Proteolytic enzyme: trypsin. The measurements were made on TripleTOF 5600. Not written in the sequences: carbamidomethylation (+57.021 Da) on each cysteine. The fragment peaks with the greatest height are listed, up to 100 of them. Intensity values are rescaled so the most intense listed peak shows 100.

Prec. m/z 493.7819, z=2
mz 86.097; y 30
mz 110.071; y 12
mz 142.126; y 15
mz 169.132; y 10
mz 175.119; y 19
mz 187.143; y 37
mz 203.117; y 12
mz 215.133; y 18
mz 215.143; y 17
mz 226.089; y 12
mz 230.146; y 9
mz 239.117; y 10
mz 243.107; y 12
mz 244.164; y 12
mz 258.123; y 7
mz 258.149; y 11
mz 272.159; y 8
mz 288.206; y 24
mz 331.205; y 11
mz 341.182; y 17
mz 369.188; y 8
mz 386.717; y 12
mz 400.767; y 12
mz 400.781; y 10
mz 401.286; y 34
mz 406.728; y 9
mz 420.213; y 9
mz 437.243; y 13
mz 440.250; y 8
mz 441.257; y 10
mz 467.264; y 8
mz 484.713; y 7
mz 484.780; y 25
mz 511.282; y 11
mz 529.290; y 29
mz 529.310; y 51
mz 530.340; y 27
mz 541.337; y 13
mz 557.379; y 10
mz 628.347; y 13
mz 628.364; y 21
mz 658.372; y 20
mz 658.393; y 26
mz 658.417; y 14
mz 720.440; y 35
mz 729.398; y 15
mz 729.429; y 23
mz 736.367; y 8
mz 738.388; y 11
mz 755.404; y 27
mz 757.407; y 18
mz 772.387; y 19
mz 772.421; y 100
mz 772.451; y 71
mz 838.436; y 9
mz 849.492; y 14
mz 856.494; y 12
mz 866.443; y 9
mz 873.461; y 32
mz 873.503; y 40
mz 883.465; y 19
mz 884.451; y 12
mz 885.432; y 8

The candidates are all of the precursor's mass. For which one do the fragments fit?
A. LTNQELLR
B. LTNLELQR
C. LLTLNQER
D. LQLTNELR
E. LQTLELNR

It is A, LTNQELLR.

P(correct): 0.99
Peak identities: immonium L/I = 86.097, y1 = 175.119, a2 = 187.143, b2 = 215.143, y2 = 288.206, y6^2+ = 386.717, y3 = 401.286, y7^2+ = 437.243, p-H2O^2+ = 484.780, y4 = 530.340, y5 = 658.393, y6-NH3 = 755.404, y6 = 772.421, y7 = 873.461